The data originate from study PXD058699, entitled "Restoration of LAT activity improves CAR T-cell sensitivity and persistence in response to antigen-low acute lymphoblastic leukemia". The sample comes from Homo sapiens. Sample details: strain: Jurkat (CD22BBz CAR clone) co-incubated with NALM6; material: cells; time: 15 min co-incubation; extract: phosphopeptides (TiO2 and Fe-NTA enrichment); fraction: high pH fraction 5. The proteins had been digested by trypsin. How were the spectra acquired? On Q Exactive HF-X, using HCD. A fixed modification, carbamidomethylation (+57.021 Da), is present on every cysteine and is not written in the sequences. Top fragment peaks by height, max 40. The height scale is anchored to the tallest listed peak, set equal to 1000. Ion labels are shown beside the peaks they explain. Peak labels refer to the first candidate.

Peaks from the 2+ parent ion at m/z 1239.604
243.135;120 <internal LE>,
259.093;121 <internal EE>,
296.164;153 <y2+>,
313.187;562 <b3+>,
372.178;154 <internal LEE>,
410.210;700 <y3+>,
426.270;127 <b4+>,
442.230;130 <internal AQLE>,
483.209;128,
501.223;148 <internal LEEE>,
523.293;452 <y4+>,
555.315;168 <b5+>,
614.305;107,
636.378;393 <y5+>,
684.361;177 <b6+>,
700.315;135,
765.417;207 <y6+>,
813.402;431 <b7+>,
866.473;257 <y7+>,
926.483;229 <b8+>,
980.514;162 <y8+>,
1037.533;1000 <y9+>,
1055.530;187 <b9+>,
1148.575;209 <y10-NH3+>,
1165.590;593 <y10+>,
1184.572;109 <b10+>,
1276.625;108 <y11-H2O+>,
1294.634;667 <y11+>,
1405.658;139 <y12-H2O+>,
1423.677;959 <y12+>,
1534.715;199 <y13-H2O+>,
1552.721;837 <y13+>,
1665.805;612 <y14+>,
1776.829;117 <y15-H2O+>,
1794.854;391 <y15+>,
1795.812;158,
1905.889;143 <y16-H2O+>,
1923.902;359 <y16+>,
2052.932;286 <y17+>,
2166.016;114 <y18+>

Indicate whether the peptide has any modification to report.
Yes (a heavy SILAC label on R21).

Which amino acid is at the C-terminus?
R (arginine).

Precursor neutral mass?
Evaluating 2 × (m/z − 1.00728) gives 2477.193 Da.

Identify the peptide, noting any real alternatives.
- IAQLEEELEEEQGNTELINDR[Label:13C(6)] (0.99)

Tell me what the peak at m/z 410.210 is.
m/z 410.210 is assigned as y3+, that is, the last 3 residues (NDR), charge 1+.

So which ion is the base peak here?
It is y9+ at m/z 1037.533: the last 9 residues (GNTELINDR), charge 1+.